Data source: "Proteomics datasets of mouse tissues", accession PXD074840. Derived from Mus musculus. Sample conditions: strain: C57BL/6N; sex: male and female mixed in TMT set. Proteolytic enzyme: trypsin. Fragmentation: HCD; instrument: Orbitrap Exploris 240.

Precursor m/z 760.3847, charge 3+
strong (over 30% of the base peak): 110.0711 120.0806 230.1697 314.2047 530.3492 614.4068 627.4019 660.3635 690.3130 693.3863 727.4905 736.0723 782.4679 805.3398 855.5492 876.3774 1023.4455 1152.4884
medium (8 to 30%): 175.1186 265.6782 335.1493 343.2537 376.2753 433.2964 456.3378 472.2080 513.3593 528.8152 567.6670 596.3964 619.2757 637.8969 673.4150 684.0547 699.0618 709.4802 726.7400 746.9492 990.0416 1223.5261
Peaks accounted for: y(1) 175.1186, y(2) 335.1493, y(3) 472.2080, y(4) 619.2757, y(5) 690.3130, y(6) 805.3398, y(7) 876.3774, y(8) 1023.4455, y(9) 1152.4884, y(10) 1223.5261, b(1) 343.2537, b(2) 456.3378, b(3) 513.3593, b(4) 614.4068, b(5) 727.4905, b(6) 855.5492, b(4)-H2O 596.3964, b(5)-H2O 709.4802, immonium H 110.0711, immonium F 120.0806, intact tag 230.1697
Match: (tmt)-IIGTLQNSAEFADAFHC(cam)R (99%)
Calculated mass: 2278.1367 Da | Precursor mass error: -2.0 ppm | Bonds covered: 16 of 17 | Species: Mus musculus | Observed mass: 2278.132 Da | Order not fixed by the main ion series: N7-S8